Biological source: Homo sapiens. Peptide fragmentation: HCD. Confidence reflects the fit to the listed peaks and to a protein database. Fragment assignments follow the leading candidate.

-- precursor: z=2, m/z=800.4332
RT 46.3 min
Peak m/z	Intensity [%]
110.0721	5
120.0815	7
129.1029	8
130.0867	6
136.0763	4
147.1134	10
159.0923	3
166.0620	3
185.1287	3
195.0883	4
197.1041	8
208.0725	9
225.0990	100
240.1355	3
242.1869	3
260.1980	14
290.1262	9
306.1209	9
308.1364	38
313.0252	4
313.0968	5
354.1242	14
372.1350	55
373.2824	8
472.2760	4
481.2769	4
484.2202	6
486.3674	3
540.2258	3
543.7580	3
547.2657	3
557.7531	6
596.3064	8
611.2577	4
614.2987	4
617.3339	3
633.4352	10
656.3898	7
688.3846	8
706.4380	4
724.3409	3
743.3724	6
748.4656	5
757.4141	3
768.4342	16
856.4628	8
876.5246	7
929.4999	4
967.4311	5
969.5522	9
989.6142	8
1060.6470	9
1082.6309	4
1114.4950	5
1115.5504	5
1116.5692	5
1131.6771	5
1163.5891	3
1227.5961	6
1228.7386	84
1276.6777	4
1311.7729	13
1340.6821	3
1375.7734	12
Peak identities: immonium H 110.0721 | immonium F 120.0815 | y1-H2O 129.1029 | y1-NH3 130.0867 | y1 147.1134 | int AL 185.1287 | a2 197.1041 | b2 225.0990 | int PAA 240.1355 | y2-H2O 242.1869 | y2 260.1980 | b3-CH4SO 308.1364 | b3-H2O 354.1242 | b3 372.1350 | y3 373.2824 | int PAALQ 481.2769 | b9++ 484.2202 | y4 486.3674 | b5 540.2258 | b6-CH4SO 547.2657 | b10++ 557.7531 | int PAALQD 596.3064 | b6 611.2577 | b11++ 614.2987 | y5 633.4352 | y12-CH4SO++ 656.3898 | y12++ 688.3846 | b7 724.3409 | y6 748.4656 | precursor-CH4SO++ 768.4342 | y7 876.5246 | b9 967.4311 | y8 989.6142 | y9 1060.6470 | b10 1114.4950 | y10 1131.6771 | b11-CH4SO 1163.5891 | b11 1227.5961 | y11 1228.7386 | b12-CH4SO 1276.6777 | y12-CH4SO 1311.7729 | b12 1340.6821 | y12 1375.7734
Peptide call: SHM[Oxidation]PAALQDFLLLK [high]
Modifications: oxidation on M3
Chemical formula: C73H118N18O20S
Intensity explained: 84%
Cleavages seen: 12 of 13